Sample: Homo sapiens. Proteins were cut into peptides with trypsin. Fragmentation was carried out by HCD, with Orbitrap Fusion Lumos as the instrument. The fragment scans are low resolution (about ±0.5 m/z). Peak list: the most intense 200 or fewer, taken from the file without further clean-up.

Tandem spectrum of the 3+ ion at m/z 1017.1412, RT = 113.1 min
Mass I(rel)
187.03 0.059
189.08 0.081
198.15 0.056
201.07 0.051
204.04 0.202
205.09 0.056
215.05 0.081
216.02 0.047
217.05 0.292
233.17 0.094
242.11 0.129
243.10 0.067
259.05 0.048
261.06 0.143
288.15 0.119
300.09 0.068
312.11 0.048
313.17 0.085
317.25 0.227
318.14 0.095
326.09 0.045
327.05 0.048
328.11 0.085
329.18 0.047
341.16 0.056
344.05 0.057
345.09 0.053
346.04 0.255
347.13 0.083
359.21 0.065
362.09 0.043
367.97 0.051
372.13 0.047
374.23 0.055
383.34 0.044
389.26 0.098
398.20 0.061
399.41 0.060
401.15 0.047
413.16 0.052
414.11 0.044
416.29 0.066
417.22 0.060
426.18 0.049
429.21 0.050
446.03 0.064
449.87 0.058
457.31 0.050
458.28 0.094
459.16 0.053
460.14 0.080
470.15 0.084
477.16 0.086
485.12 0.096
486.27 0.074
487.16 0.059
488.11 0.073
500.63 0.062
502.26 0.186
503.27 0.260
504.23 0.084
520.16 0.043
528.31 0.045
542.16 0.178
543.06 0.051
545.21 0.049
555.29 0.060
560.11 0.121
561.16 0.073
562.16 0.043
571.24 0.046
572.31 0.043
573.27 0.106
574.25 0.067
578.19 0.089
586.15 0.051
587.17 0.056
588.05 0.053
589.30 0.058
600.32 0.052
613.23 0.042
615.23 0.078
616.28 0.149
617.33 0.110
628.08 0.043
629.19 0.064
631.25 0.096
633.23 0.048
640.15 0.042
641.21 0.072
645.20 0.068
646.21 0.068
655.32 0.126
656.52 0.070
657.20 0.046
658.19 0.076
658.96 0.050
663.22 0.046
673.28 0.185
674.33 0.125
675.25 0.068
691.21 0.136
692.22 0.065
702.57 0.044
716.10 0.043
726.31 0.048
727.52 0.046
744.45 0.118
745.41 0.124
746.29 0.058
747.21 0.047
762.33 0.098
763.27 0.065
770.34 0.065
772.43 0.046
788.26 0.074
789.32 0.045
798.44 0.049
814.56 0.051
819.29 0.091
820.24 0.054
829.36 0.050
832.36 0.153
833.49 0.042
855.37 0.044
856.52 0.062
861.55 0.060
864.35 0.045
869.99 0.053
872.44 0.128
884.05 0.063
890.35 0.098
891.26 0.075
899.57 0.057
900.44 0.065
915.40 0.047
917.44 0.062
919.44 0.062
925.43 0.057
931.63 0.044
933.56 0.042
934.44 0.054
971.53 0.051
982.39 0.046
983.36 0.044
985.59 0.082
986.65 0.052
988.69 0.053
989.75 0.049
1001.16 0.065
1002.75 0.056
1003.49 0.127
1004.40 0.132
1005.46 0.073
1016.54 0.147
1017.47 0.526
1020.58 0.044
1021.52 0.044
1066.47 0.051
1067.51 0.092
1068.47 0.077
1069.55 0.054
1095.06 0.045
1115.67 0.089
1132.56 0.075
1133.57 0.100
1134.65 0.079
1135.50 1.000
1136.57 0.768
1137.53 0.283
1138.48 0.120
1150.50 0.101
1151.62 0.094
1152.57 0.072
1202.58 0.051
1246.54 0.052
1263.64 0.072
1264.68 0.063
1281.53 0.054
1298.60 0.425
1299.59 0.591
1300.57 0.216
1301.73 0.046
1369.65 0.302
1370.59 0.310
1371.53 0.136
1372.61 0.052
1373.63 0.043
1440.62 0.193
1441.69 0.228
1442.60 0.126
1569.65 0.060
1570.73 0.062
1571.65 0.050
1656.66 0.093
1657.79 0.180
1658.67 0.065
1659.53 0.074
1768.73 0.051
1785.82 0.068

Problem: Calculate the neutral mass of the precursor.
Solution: 3048.402 Da; that is (m/z − 1.00728) times 3.

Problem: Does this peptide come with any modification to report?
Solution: The answer is no.

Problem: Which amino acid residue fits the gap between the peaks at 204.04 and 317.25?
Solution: The gap amounts to 113.21; the matching residue is leucine or isoleucine (L/I) at residue mass 113.08.

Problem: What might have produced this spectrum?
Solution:
- SEEMTLAQLFLQSEAAYCCVSELGELGK (very strong, 99%)

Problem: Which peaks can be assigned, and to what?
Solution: 189.08 a2+, 204.04 y2+, 217.05 b2+, 317.25 y3+, 328.11 b3-H2O+, 346.04 b3+, 429.21 y4-NH3+, 477.16 b4+, 503.27 y5+, 504.23 y5+ 13C, 560.11 b5-H2O+, 578.19 b5+, 616.28 y6+, 673.28 b6-H2O+, 691.21 b6+, 692.22 b6+ 13C, 745.41 y7+, 746.29 y7+ 13C, 762.33 b7+, 832.36 y8+, 833.49 y8+ 13C, 890.35 b8+, 1003.49 b9+, 1135.50 y21-H2O++, 1137.53 y11+, 1138.48 y11+ 13C, 1150.50 b10+, 1246.54 b11-NH3+, 1263.64 b11+, 1264.68 b11+ 13C, 1300.57 y12+, 1301.73 y12+ 13C, 1371.53 y13+, 1372.61 y13+ 13C

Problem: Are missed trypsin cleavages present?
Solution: Count: 0.